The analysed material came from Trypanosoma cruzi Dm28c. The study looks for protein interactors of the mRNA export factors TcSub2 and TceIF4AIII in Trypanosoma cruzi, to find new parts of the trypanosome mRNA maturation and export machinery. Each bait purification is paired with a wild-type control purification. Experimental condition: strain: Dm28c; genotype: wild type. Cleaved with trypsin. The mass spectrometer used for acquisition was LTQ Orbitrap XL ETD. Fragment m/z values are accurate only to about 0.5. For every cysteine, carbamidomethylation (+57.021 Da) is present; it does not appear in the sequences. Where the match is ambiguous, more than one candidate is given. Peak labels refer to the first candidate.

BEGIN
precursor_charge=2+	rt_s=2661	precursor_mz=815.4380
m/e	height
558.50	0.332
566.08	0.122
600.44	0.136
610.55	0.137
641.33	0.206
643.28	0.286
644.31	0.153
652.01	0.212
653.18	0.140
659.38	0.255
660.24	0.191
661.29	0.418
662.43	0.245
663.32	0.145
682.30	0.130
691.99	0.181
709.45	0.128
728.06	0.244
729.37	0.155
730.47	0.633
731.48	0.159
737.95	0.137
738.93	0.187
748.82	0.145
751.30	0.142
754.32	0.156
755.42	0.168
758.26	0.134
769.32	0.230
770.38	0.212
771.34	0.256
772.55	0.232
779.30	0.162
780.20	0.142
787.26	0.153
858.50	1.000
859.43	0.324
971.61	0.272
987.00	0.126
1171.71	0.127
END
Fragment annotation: 558.50 = y5, 730.47 = y7 +GD, 858.50 = y9 +GA, 971.61 = y10 +I, 709.45 = y14(2+), 659.38 = b6, 1171.71 = b12, 641.33 = b6-H2O, 731.48 = y7+i, 859.43 = y9+i
Matches:
#1 VLTSEEIGAGDVALQK - uncertain
#2 VITSEEIGAGDVALQK - uncertain
Leucine and isoleucine cannot be told apart here.